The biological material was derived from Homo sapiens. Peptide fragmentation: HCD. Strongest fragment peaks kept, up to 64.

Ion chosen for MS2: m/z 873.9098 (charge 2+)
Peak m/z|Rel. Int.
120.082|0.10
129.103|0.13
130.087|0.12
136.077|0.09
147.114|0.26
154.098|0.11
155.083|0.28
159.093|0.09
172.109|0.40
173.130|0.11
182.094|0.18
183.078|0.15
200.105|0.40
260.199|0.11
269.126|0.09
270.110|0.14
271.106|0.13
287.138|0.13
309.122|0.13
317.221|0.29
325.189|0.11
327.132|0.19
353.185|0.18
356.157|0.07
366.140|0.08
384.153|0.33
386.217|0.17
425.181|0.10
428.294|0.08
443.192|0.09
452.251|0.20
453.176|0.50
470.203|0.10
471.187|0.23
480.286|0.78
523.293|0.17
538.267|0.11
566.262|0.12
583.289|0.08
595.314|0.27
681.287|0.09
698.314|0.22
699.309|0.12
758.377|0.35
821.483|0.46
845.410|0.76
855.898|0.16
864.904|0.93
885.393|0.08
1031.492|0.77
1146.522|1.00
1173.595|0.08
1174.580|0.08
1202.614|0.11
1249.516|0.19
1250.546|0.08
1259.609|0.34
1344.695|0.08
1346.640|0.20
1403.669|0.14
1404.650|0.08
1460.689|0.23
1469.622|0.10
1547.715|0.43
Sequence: QASGGSIDWSYDYGIK
Certainty: 99%
Calculated monoisotopic mass: 1745.7897 Da; Mass error: +8.8 ppm; Taxon: Homo sapiens; Measured neutral mass: 1745.805 Da; Residues the ladder does not order: Q1-A2
Fragment annotation:
147.114	y1
260.199	y2
317.221	y3
480.286	y4
595.314	y5
758.377	y6
845.410	y7
1031.492	y8
1146.522	y9
1259.609	y10
1346.640	y11
1403.669	y12
1460.689	y13
1547.715	y14
200.105	b2
287.138	b3
129.103	y1-H2O
130.087	y1-NH3
182.094	b2-H2O
183.078	b2-NH3
269.126	b3-H2O
270.110	b3-NH3
327.132	b4-NH3
384.153	b5-NH3
470.203	b6-H2O
471.187	b6-NH3
583.289	b7-H2O
698.314	b8-H2O
1249.516	b12-H2O
1469.622	b14-H2O
172.109	a2
864.904	prec-H2O²⁺
136.077	imm. Y
159.093	imm. W